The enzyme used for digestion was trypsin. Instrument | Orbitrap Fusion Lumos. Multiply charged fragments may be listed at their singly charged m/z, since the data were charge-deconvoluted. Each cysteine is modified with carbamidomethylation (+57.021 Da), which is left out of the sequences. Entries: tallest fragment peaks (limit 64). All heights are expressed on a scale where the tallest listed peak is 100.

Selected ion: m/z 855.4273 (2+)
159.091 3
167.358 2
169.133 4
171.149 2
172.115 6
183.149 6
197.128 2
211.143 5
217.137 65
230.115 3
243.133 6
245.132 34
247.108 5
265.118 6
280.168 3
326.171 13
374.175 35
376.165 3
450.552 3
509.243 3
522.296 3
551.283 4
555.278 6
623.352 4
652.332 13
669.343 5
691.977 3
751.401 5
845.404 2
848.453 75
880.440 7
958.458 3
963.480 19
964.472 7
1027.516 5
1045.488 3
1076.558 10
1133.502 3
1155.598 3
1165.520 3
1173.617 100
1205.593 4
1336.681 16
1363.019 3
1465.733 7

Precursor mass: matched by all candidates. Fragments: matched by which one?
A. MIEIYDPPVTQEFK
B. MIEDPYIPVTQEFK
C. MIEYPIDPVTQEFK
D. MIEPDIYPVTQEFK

C - MIEYPIDPVTQEFK. Matched b and y ions: 8 for A, 8 for B, 11 for C and 8 for D.

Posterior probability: 0.99
Fragment matches: 551.283 -> y4, 652.332 -> y5, 751.401 -> y6, 848.453 -> y7, 963.480 -> y8, 1076.558 -> y9, 1173.617 -> y10, 1336.681 -> y11, 1465.733 -> y12, 245.132 -> b2, 374.175 -> b3, 1155.598 -> y10-H2O, 217.137 -> a2, 169.133 -> PV-CO internal, 183.149 -> PI-CO internal, 197.128 -> PV internal, 211.143 -> PI internal, 230.115 -> TQ internal, 243.133 -> IE internal, 326.171 -> PID internal, 522.296 -> PIDPV internal, 555.278 -> PVTQE internal